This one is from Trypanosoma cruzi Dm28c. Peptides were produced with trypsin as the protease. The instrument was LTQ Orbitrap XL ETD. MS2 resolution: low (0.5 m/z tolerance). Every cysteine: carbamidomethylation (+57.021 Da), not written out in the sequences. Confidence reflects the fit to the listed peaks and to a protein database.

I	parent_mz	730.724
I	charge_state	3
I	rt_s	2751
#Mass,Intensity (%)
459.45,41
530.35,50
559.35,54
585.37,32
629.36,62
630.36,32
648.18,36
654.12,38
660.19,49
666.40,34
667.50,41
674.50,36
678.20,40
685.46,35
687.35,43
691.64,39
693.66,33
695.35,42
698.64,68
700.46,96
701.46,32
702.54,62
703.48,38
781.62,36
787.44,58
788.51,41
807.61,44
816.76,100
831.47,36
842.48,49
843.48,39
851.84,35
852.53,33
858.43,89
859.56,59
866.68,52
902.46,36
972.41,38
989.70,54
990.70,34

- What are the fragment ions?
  [(530.35, "y5"), (629.36, "y6 +V"), (700.46, "y7 +A"), (787.44, "y8 +S"), (858.43, "y9 +A"), (851.84, "y17++"), (989.70, "y19++ +FK"), (559.35, "b5"), (842.48, "b8 +PGE"), (702.54, "b13++"), (781.62, "b15++ +SA"), (866.68, "b17++ +VA"), (902.46, "b18++ +A"), (630.36, "y6 iso1"), (701.46, "y7 iso1"), (859.56, "y9 iso1")]

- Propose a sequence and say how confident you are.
  VIFKAPGENQTM[+15.9949]ASAVAALQK (99%)

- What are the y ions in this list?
  y5, y6, y7, y8, y9, y17 and y19.

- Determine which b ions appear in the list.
  b5, b8, b13, b15, b17 and b18.

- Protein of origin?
  Uncharacterized protein (TCDM_00673, V5C1A8), residues 231 to 251.

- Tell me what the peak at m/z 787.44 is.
  For m/z 787.44, the assignment is y8: the last 8 residues (SAVAALQK), charge 1+.